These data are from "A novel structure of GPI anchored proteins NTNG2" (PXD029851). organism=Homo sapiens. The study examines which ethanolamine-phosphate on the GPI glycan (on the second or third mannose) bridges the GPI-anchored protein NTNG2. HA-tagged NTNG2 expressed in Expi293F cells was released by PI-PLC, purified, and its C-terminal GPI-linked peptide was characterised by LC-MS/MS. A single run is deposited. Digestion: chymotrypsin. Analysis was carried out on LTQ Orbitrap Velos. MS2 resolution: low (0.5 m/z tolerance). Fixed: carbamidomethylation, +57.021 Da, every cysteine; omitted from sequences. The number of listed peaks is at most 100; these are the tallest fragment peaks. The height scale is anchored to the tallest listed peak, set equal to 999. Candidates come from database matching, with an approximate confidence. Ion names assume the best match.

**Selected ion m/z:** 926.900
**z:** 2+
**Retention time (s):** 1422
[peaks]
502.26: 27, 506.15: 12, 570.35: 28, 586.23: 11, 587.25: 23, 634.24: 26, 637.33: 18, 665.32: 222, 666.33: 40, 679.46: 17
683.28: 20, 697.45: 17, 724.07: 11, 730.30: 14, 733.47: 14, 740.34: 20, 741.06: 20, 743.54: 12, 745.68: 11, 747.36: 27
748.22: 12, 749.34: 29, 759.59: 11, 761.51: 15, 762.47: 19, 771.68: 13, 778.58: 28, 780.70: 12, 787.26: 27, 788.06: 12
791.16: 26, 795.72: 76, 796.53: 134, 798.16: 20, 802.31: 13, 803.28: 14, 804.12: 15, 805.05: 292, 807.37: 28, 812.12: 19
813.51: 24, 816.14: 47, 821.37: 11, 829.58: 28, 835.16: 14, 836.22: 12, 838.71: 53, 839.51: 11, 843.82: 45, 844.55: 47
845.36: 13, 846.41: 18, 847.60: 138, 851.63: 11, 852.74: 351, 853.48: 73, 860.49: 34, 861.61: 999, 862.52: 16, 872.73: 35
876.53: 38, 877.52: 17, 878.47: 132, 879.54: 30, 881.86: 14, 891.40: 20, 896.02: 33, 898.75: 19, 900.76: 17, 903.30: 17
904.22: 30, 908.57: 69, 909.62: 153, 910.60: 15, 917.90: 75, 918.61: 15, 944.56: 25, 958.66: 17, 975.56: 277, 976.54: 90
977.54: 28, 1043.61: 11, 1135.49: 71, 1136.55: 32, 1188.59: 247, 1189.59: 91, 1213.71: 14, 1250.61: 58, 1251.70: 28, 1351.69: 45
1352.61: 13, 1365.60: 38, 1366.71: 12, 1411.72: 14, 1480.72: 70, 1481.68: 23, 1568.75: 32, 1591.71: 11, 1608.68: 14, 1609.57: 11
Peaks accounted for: 502.26 is b4; 665.32 is b5; 666.33 is b5 isotope; 805.05 is b13^2+; 852.74 is b14-H2O^2+; 860.49 is y7-H2O; 861.61 is b14^2+; 876.53 is b7; 877.52 is b7 isotope; 878.47 is y7; 879.54 is y7 isotope; 975.56 is b8; 976.54 is b8 isotope; 1135.49 is b9; 1136.55 is b9 isotope; 1188.59 is y10; 1189.59 is y10 isotope; 1250.61 is b10; 1251.70 is b10 isotope; 1351.69 is y11; 1352.61 is y11 isotope; 1365.60 is b11; 1366.71 is b11 isotope; 1480.72 is b12; 1481.68 is b12 isotope; 1568.75 is y13
Sequences that fit:
1) RQGCYPNVCDDDQLL	high, 99%
Theoretical neutral mass: 1851.7880 Da | Backbone bonds with an ion: 11 of 14 | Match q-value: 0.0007 | Protein: Netrin-G2 (NTNG2, Q96CW9) | Location: 448-462 | Organism: Homo sapiens | Measured neutral mass: 1851.785 Da | Order taken from the database: R1-Q2, G3-C4, P6-N7